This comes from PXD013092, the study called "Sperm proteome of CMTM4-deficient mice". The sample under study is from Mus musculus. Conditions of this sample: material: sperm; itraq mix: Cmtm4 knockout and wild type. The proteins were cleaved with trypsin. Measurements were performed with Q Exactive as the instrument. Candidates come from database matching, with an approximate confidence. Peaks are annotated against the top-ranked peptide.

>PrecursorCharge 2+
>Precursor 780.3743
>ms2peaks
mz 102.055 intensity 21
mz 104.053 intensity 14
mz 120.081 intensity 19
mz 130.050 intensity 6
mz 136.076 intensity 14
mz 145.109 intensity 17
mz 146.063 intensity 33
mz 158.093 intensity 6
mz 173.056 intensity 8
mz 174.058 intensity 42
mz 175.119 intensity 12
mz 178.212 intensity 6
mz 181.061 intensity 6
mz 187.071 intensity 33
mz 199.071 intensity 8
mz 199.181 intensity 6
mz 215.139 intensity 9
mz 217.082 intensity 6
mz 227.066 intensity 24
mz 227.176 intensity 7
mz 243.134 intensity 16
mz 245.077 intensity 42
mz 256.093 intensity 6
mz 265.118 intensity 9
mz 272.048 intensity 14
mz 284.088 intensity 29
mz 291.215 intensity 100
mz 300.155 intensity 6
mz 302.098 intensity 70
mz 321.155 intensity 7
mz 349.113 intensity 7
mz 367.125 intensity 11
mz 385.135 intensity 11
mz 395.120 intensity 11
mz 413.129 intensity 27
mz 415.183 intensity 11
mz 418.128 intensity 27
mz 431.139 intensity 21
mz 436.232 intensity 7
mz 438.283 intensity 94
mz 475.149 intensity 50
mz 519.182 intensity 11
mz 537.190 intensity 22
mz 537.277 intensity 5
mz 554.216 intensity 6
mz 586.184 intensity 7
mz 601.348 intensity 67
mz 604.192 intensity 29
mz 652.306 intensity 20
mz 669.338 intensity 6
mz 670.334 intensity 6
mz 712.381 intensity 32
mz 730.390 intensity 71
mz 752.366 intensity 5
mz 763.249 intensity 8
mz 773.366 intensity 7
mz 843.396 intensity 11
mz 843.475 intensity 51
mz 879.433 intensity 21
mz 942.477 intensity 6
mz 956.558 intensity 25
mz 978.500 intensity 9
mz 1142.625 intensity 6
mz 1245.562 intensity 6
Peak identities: y1 at 291.215 | y2 at 438.283 | y3 at 601.348 | y4 at 730.390 | y5 at 843.475 | y6 at 956.558 | y8 at 1142.625 | b1 at 174.058 | b3 at 418.128 | b4 at 475.149 | b5 at 604.192 | y4-H2O at 712.381 | b5-H2O at 586.184 | a1 at 146.063 | int. DG at 173.056 | int. GE at 187.071 | int. LI-CO at 199.181 | int. EL-CO at 215.139 | int. ED-CO at 217.082 | int. ED-H2O at 227.066 | int. LI at 227.176 | int. EL at 243.134 | int. ED at 245.077 | int. EDG-H2O at 284.088 | int. GEL at 300.155 | int. EDG at 302.098 | int. DGEL at 415.183 | int. EDGE at 431.139 | Imm-E at 102.055 | Imm-M at 104.053 | Imm-F at 120.081 | Imm-Y at 136.076 | intact tag at 145.109
Best candidate: [+42.0106]-MEDGELIEYFK[+144.1021]
Estimated probability: 0.99
Other candidates: none in contention
Modifications: acetylation on the N-terminus and an iTRAQ 4-plex tag on K11; Mass error: -0.4 ppm; Bonds covered: 9 of 10; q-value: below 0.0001; Species: Mus musculus; Precursor neutral mass: 1558.734 Da; Residues the ladder does not order: E2-D3